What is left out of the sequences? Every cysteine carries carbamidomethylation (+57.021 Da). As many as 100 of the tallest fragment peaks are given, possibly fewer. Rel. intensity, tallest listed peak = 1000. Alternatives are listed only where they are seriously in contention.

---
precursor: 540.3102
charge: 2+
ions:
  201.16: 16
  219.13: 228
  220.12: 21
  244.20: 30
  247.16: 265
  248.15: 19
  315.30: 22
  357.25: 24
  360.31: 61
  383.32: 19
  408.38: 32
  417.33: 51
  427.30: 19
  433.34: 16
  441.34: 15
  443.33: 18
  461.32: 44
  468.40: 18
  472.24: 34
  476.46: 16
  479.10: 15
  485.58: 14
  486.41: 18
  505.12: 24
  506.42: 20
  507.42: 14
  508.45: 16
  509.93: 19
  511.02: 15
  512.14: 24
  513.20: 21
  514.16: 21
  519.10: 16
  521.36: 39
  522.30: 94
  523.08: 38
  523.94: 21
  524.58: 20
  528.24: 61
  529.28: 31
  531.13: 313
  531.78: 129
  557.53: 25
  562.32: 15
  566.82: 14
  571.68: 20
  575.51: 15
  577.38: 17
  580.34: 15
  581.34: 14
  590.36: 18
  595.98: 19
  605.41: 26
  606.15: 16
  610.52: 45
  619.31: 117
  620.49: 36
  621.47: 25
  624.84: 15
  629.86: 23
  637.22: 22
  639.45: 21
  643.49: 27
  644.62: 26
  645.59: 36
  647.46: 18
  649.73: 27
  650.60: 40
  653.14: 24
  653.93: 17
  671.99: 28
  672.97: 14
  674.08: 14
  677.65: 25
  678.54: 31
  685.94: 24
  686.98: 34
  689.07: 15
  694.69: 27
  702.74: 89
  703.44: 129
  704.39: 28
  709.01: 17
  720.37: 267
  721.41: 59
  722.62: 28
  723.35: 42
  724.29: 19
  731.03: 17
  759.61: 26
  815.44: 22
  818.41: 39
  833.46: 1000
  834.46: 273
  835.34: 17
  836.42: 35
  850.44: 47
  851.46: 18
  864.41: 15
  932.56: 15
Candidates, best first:
- FVLTFDLPK (confident, 99%)
Elemental formula: C54H82N10O13
Explained intensity: 60%
Backbone bonds with an ion: 6 of 8
Ions assigned: 219.13 -> a2, 244.20 -> y2, 247.16 -> b2, 357.25 -> y3, 360.31 -> b3, 461.32 -> b4, 472.24 -> y4, 531.13 -> p-H2O²⁺, 619.31 -> y5, 620.49 -> y5 M+1, 703.44 -> y6-NH3, 704.39 -> y6-NH3 M+1, 720.37 -> y6, 721.41 -> y6 M+1, 723.35 -> b6, 724.29 -> b6 M+1, 815.44 -> y7-H2O, 818.41 -> b7-H2O, 833.46 -> y7, 834.46 -> y7 M+1, 836.42 -> b7

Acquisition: The sample analysed here came from Magallana gigas. Sample conditions: material: gill mitochondria; extract: phosphoprotein-enriched mitochondrial proteins. Digestion enzyme: trypsin. Fragment m/z values are accurate only to about 0.5.